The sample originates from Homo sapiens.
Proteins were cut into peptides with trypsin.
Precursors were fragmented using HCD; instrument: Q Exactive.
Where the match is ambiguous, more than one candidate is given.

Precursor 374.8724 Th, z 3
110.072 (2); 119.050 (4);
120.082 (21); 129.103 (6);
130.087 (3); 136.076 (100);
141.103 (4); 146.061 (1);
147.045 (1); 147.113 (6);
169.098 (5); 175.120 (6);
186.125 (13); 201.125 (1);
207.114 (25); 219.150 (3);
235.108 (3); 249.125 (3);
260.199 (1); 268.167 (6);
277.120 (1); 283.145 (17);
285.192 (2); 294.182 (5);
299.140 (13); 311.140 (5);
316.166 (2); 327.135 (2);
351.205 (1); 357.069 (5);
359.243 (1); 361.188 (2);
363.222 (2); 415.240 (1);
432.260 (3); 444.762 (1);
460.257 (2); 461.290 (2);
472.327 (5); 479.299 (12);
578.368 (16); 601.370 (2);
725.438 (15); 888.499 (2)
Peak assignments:
* 147.113 = y1+
* 294.182 = y2+
* 479.299 = y3+
* 578.368 = y4+
* 725.438 = y5+
* 363.222 = y5++
* 888.499 = y6+
* 235.108 = b2+
* 129.103 = y1-H2O+
* 130.087 = y1-NH3+
* 461.290 = y3-H2O+
* 207.114 = a2+
* 283.145 = internal YF-CO
* 285.192 = internal VK[+57.0215]
* 299.140 = internal YY-CO
* 311.140 = internal YF
* 327.135 = internal YY
* 432.260 = internal FVK[+57.0215]
* 120.082 = F immonium
* 136.076 = Y immonium
Best hit: AYYFVK[+57.0215]FK
Confidence: fair, 75%
Observed mass: 1121.595 Da